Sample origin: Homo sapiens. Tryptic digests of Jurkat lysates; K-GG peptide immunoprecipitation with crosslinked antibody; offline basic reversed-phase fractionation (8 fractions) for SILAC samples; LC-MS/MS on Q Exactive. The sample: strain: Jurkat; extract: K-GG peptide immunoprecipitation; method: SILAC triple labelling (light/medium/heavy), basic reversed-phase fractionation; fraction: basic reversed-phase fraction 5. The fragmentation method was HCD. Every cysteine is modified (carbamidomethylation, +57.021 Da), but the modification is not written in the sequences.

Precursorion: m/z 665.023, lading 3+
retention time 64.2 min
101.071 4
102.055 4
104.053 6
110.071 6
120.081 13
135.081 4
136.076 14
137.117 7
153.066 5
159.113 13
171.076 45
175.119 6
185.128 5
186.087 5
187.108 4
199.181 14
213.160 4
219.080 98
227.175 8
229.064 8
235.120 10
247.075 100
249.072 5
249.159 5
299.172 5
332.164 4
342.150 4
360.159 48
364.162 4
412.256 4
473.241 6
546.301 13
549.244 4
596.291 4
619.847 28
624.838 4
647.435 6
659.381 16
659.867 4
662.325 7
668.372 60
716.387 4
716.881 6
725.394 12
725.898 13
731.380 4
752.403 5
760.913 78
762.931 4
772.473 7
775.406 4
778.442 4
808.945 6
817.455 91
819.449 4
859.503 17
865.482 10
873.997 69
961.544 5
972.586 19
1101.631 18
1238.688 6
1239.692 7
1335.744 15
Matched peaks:
546.301 → y4
659.381 → y5
772.473 → y6
859.503 → y7
972.586 → y8
1101.631 → y9
1238.688 → y10
619.847 → y10++
1335.744 → y11
668.372 → y11++
725.394 → y12++
760.913 → y13++
817.455 → y14++
873.997 → y15++
247.075 → b2
360.159 → b3
473.241 → b4
659.867 → y11-NH3++
716.387 → y12-H2O++
716.881 → y12-NH3++
752.403 → y13-NH3++
808.945 → y14-NH3++
865.482 → y15-NH3++
229.064 → b2-H2O
342.150 → b3-H2O
219.080 → a2
332.164 → a3
185.128 → internal-LA
186.087 → internal-AN
199.181 → internal-LL-CO
227.175 → internal-LL
235.120 → internal-PH
299.172 → internal-LAN
364.162 → internal-PHE
412.256 → internal-LLAN
102.055 → Imm-E
104.053 → Imm-M
110.071 → Imm-H
725.898 → y12++ M+1
1239.692 → y10 M+1
ID: DMLLANPHELSLLKERN (very strong, 99%)
PTMs: none
Theoretical neutral mass: 1992.0462 Da
Matched intensity: 82%
Cleavages seen: 12 of 16
Order not fixed by the main ion series: D1-M2, K14-N17